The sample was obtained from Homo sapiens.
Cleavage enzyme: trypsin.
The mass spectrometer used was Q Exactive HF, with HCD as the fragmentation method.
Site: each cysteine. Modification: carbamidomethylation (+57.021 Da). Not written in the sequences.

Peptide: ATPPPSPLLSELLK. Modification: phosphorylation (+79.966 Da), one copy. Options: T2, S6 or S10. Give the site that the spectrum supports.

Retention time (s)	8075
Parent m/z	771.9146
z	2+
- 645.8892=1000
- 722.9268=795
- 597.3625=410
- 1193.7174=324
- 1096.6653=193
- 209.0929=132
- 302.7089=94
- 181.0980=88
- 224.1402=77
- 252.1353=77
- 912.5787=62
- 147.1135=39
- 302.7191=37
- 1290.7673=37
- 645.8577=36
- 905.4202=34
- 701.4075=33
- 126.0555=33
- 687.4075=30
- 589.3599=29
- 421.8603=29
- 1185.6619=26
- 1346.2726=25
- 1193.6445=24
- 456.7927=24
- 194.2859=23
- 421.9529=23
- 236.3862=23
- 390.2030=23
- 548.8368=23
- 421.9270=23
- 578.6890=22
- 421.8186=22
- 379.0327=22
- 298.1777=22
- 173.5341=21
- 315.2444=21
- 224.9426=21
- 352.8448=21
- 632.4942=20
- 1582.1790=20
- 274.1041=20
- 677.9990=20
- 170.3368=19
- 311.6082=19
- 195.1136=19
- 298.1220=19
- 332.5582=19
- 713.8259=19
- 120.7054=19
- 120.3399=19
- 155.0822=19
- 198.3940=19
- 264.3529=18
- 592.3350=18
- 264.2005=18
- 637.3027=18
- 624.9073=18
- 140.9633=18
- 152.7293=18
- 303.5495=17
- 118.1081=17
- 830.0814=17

The answer is T2, corresponding to AT(+79.97)PPPSPLLSELLK. Putting the modification on T2 matches y11^2 at 597.3625, y12^2 at 645.8892 and y11 at 1193.7174; putting it on S6 does not. There is a fit between y11^2 at 597.3625, y12^2 at 645.8892 and y11 at 1193.7174 and T2, and none between y11^2 at 597.3625, y12^2 at 645.8892 and y11 at 1193.7174 and S10.

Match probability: 0.99
Peak annotations: y1 (147.1135), y5 (589.3599), y8 (912.5787), y8^2 (456.7927), y10 (1096.6653), y10^2 (548.8368), y11 (1193.7174), y11^2 (597.3625), y12 (1290.7673), y12^2 (645.8892), y13-98^2 (687.4075), b2-98 (155.0822), b3-98 (252.1353), b12-98 (1185.6619), p-98^2 (722.9268), int(PP) (195.1136), int(SPL) (298.1777)